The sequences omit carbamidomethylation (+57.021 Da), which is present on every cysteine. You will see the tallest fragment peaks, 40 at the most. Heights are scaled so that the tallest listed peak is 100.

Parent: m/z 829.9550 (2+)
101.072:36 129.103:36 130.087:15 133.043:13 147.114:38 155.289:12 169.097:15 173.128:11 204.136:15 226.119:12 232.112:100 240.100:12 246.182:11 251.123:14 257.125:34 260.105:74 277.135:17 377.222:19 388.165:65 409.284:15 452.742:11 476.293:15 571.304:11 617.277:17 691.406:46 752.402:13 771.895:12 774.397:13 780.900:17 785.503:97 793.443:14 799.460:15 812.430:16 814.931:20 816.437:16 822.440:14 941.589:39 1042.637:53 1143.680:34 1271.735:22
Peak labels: imm Q 101.072 | y1-H2O 129.103 | y1-NH3 130.087 | a1 133.043 | y1 147.114 | a2 232.112 | y2 246.182 | internal QQ 257.125 | b2 260.105 | y3 377.222 | b3 388.165 | internal VPLV 409.284 | y4 476.293 | b5 617.277 | y13-H2O 2+ 691.406 | y7 785.503 | y9 941.589 | y10 1042.637 | y11 1143.680 | y12 1271.735
Match: CVQQTTGVPLVVMVK, probability 99%
Elemental formula: C72H127N19O21S2
Theoretical neutral mass: 1657.8895 Da
Precursor mass error: +3.6 ppm
Intensity explained: 74%
Bonds covered: 10 of 14
Taxon: Homo sapiens
Measured neutral mass: 1657.895 Da
Stretches of unproven order: C1-V2, G7-V8, P9-V11

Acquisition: Species of origin: Homo sapiens. Conditions of this sample: material: colorectal tissue, microdissected cells (FFPE); clinical group: cancer. How were the ions fragmented? By HCD.